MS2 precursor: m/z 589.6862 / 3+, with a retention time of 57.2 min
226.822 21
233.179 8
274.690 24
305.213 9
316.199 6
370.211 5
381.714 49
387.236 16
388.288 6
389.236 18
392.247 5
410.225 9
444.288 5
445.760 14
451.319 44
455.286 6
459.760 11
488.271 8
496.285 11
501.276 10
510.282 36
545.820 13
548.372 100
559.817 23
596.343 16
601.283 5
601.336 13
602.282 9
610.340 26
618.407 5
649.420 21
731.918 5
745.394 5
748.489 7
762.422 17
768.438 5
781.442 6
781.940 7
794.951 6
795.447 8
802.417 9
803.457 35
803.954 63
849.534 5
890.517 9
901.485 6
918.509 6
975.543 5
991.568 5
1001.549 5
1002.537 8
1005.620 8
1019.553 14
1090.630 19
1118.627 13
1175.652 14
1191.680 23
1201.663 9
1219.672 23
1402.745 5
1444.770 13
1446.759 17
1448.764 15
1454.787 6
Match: (tmtpro)-RWN(deam)GVTVTPK(tmtpro)
How sure: 98%
Molecular formula: C68[13C]14H133N17[15N]4O21; Calculated monoisotopic mass: 1766.0336 Da; Bonds covered: 7 of 9; Observed mass: 1766.037 Da
Peak labels: {"451.319": "y(1)", "548.372": "y(2)", "274.690": "y(2)^2+", "649.420": "y(3)", "748.489": "y(4)", "849.534": "y(5)", "1005.620": "y(7)", "762.422": "b(3)", "381.714": "b(3)^2+", "410.225": "b(4)^2+", "918.509": "b(5)", "459.760": "b(5)^2+", "1019.553": "b(6)", "510.282": "b(6)^2+", "1118.627": "b(7)", "559.817": "b(7)^2+", "1219.672": "b(8)", "610.340": "b(8)^2+", "745.394": "b(3)-NH3", "802.417": "b(4)-NH3", "901.485": "b(5)-NH3", "1001.549": "b(6)-H2O", "1002.537": "b(6)-NH3", "501.276": "b(6)-H2O^2+", "1201.663": "b(8)-H2O", "601.336": "b(8)-H2O^2+", "890.517": "a(5)", "991.568": "a(6)", "1090.630": "a(7)", "1191.680": "a(8)", "305.213": "intact tag"}

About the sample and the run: The protease here was trypsin. MS used: Orbitrap Fusion Lumos.